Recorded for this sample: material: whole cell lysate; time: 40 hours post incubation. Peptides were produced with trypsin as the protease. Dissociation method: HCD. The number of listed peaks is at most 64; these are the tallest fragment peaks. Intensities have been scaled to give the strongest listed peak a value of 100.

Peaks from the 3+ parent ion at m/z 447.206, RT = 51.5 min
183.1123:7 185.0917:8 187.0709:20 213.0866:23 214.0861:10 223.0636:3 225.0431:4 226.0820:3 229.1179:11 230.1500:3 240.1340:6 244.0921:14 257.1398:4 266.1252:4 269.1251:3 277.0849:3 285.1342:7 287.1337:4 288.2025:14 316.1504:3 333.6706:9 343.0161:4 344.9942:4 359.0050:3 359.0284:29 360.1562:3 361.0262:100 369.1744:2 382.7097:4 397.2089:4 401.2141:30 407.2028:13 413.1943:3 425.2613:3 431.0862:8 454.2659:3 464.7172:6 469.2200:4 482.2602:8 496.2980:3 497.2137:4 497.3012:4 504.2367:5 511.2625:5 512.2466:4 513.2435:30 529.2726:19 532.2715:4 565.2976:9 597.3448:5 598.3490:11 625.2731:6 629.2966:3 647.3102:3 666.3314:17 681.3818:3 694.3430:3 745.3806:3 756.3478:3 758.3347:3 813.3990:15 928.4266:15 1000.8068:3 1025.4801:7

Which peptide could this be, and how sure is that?
GEGAPDFHQPER
Probability: 99%

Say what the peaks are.
187.0709: b2, 226.0820: b3-H2O, 244.0921: b3, 287.1337: y2-NH3, 333.6706: y5^2+, 360.1562: int. PDF, 401.2141: y3, 407.2028: y6^2+, 413.1943: int. FHQ, 464.7172: y7^2+, 497.2137: int. PDFH, 504.2367: y8-H2O^2+, 511.2625: y4-H2O, 512.2466: y4-NH3, 513.2435: y8^2+, 529.2726: y4, 625.2731: int. PDFHQ, 666.3314: y5, 813.3990: y6, 928.4266: y7, 1025.4801: y8

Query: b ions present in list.
b2 and b3.